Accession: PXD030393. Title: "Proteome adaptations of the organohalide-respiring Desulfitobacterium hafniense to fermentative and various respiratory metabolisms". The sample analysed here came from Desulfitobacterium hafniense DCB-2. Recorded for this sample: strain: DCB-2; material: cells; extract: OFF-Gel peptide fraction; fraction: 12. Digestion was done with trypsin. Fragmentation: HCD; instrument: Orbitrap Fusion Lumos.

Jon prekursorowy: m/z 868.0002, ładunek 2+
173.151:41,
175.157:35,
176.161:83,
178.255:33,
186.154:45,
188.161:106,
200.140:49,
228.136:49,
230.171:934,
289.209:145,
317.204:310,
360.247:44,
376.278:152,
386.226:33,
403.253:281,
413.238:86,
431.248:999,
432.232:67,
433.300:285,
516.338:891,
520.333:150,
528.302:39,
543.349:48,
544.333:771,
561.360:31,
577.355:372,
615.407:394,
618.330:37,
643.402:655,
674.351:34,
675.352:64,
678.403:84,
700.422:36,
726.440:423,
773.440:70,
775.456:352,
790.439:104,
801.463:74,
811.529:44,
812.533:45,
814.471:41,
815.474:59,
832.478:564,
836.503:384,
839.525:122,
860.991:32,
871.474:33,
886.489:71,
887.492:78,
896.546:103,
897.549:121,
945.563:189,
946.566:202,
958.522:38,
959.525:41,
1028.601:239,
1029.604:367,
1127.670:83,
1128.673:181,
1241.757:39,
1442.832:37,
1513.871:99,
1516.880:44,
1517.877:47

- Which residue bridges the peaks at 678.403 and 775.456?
  The residue mass of proline (P) is 97.053, which matches the gap of 97.053.

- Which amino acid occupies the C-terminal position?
  Lysine (K)

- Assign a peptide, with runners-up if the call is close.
  - [TMT6plex]-SNIVM[Oxidation]LGPTGSGK[TMT6plex] | 99%

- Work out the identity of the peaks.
  * 200.140 = internal-NI-CO
* 228.136 = internal-NI
* 230.171 = tag ion
* 289.209 = a1+
* 317.204 = b1+
* 376.278 = y1+
* 403.253 = a2+
* 413.238 = b2-H2O+
* 431.248 = b2+
* 433.300 = y2+
* 516.338 = a3+
* 520.333 = y3+
* 544.333 = b3+
* 577.355 = y4+
* 615.407 = a4+
* 643.402 = b4+
* 678.403 = y5+
* 726.440 = b5-CH4SO+
* 775.456 = y6+
* 790.439 = b5+
* 814.471 = y7-H2O+
* 832.478 = y7+
* 839.525 = b6-CH4SO+
* 886.489 = b6-NH3+
* 887.492 = b6-NH3+ M+1
* 896.546 = b7-CH4SO+
* 945.563 = y8+
* 946.566 = y8+ M+1
* 1028.601 = y9-CH4SO+
* 1127.670 = y10-CH4SO+